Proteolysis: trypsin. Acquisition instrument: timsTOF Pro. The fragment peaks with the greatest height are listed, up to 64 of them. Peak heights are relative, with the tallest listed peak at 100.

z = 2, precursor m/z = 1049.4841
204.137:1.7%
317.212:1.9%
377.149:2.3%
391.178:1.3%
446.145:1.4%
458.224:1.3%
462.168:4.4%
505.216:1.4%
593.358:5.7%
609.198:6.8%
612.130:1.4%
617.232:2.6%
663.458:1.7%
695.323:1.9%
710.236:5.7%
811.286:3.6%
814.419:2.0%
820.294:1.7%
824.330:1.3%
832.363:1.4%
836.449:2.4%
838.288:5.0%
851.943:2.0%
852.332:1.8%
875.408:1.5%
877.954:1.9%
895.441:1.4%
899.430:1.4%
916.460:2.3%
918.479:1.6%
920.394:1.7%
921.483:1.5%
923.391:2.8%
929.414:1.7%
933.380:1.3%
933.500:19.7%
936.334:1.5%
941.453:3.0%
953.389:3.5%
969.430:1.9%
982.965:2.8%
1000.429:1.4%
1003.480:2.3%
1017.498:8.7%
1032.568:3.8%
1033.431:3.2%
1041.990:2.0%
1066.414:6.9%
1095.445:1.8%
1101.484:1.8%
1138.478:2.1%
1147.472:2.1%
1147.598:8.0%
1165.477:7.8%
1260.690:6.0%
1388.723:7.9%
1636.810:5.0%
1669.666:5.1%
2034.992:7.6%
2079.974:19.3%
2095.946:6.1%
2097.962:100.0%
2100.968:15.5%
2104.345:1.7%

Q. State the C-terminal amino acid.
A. K, lysine.

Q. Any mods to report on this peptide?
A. Yes, specifically oxidation on M1 and oxidation on M6.

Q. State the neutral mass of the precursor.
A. 2096.954 Da, which is the difference m/z − 1.00728 multiplied by 2.

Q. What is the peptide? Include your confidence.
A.
1. M[+15.9949]ADAGM[+15.9949]TQLDVPNEYLLGK | near certain

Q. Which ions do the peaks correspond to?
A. 204.14 y2, 317.21 y3, 593.36 y5, 836.45 y7, 933.50 y8, 1032.57 y9, 1147.60 y10, 1260.69 y11, 1388.72 y12, 1636.81 y14, 462.17 b5, 609.20 b6, 710.24 b7, 1066.41 b10, 1165.48 b11, 916.46 y8-NH3, 820.29 b8-H2O, 933.38 b9-H2O, 1101.48 b11-CH4SO, 1147.47 b11-H2O, 1017.50 parent-CH4SO 2+, 2097.96 parent, 377.15 internal-M[+15.9949]TQ, 458.22 internal-TQLD